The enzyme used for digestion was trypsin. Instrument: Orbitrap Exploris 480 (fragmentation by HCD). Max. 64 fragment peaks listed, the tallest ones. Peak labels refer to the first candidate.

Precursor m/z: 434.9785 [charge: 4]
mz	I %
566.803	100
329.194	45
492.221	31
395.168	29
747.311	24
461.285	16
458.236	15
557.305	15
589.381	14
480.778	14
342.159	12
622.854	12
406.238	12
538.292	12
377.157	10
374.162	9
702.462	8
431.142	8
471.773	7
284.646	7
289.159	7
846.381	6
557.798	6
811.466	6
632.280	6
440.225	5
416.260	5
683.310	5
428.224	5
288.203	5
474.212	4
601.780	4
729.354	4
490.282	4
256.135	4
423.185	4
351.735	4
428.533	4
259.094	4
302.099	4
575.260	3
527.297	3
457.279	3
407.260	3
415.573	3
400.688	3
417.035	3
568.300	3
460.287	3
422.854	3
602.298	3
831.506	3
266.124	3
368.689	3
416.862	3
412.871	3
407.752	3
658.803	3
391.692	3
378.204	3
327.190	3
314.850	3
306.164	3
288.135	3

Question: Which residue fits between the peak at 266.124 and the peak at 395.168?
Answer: The difference is 129.044, which corresponds to glutamate (E), residue mass 129.043.

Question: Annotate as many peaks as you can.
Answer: y4 (461.29), y5 (589.38), y6 (702.46), y6²⁺ (351.74), y7 (831.51), y7²⁺ (416.26), y8²⁺ (480.78), y9²⁺ (538.29), y10²⁺ (566.80), y10³⁺ (378.20), b3 (266.12), b4 (395.17), b5 (492.22), y8-H2O²⁺ (471.77), y10-H2O²⁺ (557.80), b4-H2O (377.16), b5-H2O (474.21), EE internal (259.09), GDE internal (302.10), GDEE internal (431.14)

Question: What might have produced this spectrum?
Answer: AHGEPLGDEEIKGTKR
Certainty: very high, 99%
Looks chimeric with: GRVDM[+15.9949]GDVEPGR, charge 3, m/z 435.21; its peaks: y3 (329.19), b4 (428.22), y4 (458.24), y5 (557.31), b5 (575.26), b6 (632.28), y7 (729.35), b7 (747.31), b8 (846.38)